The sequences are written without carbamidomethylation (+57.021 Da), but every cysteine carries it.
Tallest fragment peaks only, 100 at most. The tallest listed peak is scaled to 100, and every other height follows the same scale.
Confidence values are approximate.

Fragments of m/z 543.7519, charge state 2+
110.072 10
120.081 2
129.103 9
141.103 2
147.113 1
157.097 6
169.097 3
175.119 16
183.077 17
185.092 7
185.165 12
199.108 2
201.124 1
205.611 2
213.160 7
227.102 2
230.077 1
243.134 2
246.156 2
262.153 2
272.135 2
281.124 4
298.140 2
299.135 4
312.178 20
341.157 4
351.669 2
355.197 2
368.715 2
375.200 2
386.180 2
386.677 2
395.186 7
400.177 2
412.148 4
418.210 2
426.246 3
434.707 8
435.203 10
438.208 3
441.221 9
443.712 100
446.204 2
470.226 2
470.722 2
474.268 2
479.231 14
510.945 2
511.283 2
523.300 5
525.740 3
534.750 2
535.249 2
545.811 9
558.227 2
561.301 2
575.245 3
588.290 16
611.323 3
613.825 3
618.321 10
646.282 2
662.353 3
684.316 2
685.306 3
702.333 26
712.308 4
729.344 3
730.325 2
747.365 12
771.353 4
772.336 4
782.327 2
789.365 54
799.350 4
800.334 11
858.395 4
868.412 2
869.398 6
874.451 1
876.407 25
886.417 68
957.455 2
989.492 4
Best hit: [Acetyl]-SAPSNFEHR (0.99)
Modifications: acetylation on the N-terminus; Formula: C46H67N15O16; Monoisotopic mass: 1085.4890 Da; Bond coverage: 8 of 8; Protein: Serine/threonine-protein kinase PAK 4 (PAK4, O96013)
Annotation: y1 175.119, y2 312.178, y3 441.221, y4 588.290, y5 702.333, y5(2+) 351.669, y6 789.365, y6(2+) 395.186, y7 886.417, y7(2+) 443.712, y8 957.455, y8(2+) 479.231, b3 298.140, b6 646.282, y5-H2O 684.316, y5-NH3 685.306, y6-H2O 771.353, y6-NH3 772.336, y6-H2O(2+) 386.180, y6-NH3(2+) 386.677, y7-H2O 868.412, y7-NH3 869.398, y7-H2O(2+) 434.707, y7-NH3(2+) 435.203, y8-H2O(2+) 470.226, y8-NH3(2+) 470.722, b2-H2O 183.077, prec-H2O(2+) 534.750, AP-CO internal 141.103, PS-CO internal 157.097, AP internal 169.097, PS internal 185.092, PSN-H2O internal 281.124, PSN internal 299.135, PSNF internal 446.204, PSNFE internal 575.245, PSNFEH internal 712.308, imm. H 110.072, imm. F 120.081

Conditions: Species of origin: Homo sapiens. The data were collected using HCD fragmentation.